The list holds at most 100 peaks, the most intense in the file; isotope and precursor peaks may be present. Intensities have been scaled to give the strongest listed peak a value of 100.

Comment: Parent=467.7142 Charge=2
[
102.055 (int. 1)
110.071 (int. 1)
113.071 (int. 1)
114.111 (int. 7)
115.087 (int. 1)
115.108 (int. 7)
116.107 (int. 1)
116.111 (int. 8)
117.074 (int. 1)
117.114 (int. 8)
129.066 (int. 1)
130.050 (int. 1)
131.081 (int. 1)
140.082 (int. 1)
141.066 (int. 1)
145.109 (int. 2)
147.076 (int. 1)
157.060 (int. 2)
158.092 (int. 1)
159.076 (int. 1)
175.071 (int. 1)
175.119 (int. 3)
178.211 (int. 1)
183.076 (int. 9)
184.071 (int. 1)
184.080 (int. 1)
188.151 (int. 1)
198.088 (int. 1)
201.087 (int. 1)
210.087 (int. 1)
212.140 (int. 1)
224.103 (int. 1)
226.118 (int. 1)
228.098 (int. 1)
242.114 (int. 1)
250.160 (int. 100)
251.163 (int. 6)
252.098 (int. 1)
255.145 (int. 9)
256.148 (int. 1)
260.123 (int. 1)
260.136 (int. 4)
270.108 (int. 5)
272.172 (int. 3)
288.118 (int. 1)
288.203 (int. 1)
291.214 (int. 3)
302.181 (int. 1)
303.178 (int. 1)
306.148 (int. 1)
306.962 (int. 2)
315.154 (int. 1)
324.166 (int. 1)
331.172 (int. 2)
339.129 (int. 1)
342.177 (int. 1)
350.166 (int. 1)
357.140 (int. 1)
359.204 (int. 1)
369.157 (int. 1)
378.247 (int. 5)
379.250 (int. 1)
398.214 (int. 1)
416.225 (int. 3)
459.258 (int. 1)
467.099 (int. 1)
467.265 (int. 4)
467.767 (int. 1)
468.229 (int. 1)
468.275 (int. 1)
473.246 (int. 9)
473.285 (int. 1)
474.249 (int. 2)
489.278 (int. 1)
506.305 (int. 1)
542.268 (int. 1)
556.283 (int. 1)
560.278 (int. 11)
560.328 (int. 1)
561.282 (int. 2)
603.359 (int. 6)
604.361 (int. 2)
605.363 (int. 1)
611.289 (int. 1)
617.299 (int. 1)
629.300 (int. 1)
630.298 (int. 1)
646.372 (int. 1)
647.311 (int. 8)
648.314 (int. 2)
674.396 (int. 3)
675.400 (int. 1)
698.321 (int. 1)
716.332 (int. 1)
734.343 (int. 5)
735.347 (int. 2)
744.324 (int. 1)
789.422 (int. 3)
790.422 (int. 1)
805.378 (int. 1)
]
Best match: [+42.0106]-SASSSGGSPR
Posterior probability: 0.99
Formula: C35H59N13O17
Backbone bonds with an ion: 9 of 9
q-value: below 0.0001
Observed mass: 933.414 Da
Residues whose order the peaks leave open: none
Peak labels:
* 175.119 = y1
* 272.172 = y2
* 359.204 = y3
* 416.225 = y4
* 473.246 = y5
* 560.278 = y6
* 647.311 = y7
* 734.343 = y8
* 805.378 = y9
* 130.050 = b1
* 201.087 = b2
* 288.118 = b3
* 158.092 = y1-NH3
* 255.145 = y2-NH3
* 342.177 = y3-NH3
* 398.214 = y4-H2O
* 542.268 = y6-H2O
* 629.300 = y7-H2O
* 315.154 = y7-H2O^2
* 716.332 = y8-H2O
* 183.076 = b2-H2O
* 270.108 = b3-H2O
* 357.140 = b4-H2O
* 102.055 = a1
* 260.123 = a3
* 224.103 = internal-GSP-H2O
* 242.114 = internal-GSP
* 114.111 = reporter
* 115.108 = reporter
* 116.107 = reporter
* 116.111 = reporter
* 117.114 = reporter
* 184.080 = b2-H2O isotope
* 256.148 = y2-NH3 isotope
* 474.249 = y5 isotope
* 561.282 = y6 isotope
* 630.298 = y7-H2O isotope
* 648.314 = y7 isotope
* 735.347 = y8 isotope

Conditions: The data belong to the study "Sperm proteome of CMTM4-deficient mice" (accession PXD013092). In terms of species, the sample is from Mus musculus. Sample details: material: sperm; itraq mix: Cmtm4 knockout and wild type. enzyme=trypsin. The mass spectrometer was Q Exactive.